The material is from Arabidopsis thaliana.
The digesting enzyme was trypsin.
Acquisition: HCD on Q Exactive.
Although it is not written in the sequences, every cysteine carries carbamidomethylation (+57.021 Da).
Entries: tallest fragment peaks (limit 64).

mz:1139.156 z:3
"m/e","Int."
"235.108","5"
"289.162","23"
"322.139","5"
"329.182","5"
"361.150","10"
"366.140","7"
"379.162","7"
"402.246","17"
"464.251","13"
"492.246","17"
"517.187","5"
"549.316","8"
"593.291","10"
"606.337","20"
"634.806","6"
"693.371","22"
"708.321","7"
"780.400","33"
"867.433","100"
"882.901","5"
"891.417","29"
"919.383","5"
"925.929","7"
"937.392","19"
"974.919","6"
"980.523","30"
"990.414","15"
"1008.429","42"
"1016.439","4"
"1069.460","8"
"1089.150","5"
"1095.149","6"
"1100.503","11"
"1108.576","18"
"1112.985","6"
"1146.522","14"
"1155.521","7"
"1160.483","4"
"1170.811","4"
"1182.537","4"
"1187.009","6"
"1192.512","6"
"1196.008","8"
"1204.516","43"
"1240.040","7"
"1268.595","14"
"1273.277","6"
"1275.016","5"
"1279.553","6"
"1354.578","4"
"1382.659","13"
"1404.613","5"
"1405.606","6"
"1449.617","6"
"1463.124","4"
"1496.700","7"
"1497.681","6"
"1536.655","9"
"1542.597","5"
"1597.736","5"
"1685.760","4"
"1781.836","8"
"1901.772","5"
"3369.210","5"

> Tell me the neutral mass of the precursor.
Mass (neutral) 3414.446 Da, computed as (m/z − 1.00728) × 3.

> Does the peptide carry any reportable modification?
Yes. Modification(s): phosphorylation on S17.

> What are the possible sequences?
AYSGITDGGDAPSSSTS(+79.97)PSTNNCQISSSGFLNR
P(correct): 95%

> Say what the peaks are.
b2	235.11
y2	289.16
b3	322.14
QIS internal	329.18
b4-H2O	361.15
b4	379.16
y3	402.25
a5	464.25
b5	492.25
NNCQ internal	517.19
y4	549.32
b6	593.29
y5	606.34
y11 2+	634.81
y6	693.37
b7	708.32
y7	780.40
y8	867.43
y16-NH3 2+	882.90
y16 2+	891.42
b10-H2O	919.38
y17-H3PO4 2+	925.93
b10	937.39
y17 2+	974.92
y9	980.52
b11-H2O	990.41
b11	1008.43
y18-H2O 2+	1016.44
y10	1108.58
y22-H3PO4 2+	1155.52
b13	1192.51
y22-NH3 2+	1196.01
y22 2+	1204.52
y23 2+	1240.04
b14	1279.55
y26 2+	1354.58
y12	1382.66
b16-H2O	1449.62
y13	1496.70
b17-H3PO4	1536.66
y14	1597.74
y16	1781.84

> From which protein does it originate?
Auxin response factor 7 (ARF7, P93022), residues 830 to 862 (other genes whose proteins hold it: 5).

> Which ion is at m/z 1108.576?
m/z 1108.576 is assigned as y10, that is, the last 10 residues (QISSSGFLNR), charge 1+.

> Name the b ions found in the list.
b2, b3, b4, b5, b6, b7, b10, b11, b13 and b14.